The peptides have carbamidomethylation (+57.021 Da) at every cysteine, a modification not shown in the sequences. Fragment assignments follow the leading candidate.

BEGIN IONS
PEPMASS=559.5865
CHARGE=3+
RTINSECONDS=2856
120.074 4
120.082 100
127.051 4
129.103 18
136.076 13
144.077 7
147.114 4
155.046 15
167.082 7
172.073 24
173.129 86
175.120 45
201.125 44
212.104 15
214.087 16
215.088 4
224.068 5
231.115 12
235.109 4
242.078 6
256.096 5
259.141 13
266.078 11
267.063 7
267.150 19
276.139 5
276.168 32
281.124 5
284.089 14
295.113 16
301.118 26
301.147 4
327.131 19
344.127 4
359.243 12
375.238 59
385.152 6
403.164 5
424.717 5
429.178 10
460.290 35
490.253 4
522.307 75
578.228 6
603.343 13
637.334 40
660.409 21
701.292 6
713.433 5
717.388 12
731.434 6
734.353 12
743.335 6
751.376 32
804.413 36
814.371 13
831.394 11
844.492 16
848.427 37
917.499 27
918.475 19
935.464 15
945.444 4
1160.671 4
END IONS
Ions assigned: F immonium (120.082), a2 (144.077), b2-NH3 (155.046), b2 (172.073), int. VT-CO (173.129), y1 (175.120), int. VT (201.125), int. PN (212.104), y2-NH3 (259.141), y2 (276.168), b3-NH3 (284.089), int. FM[+15.9949] (295.113), b3 (301.118), int. PND (327.131), y3 (375.238), y7 2+ (424.717), y4 (522.307), b5-NH3 (578.228), y5 (637.334), y6-NH3 (734.353), y6 (751.376), y7 (848.427), y8 (935.464)
Sequence: NGEFFM[+15.9949]SPNDFVTR
Confidence: very high
Modifications: oxidation on M6
Formula: C74H105N19O24S
Monoisotopic mass: 1675.7301 Da
Precursor error: +4.5 ppm
Share of listed intensity explained: 63%
Neutral mass: 1675.738 Da
Probable co-eluting peptide: FSHEEIAMATVTALR (3+), giving b2 (235.109), y3 (359.243), y4 (460.290), y6 (660.409), b6 (743.335)

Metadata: Source organism: Homo sapiens. The proteins underwent trypsin digestion. The technique used to fragment the peptides was HCD.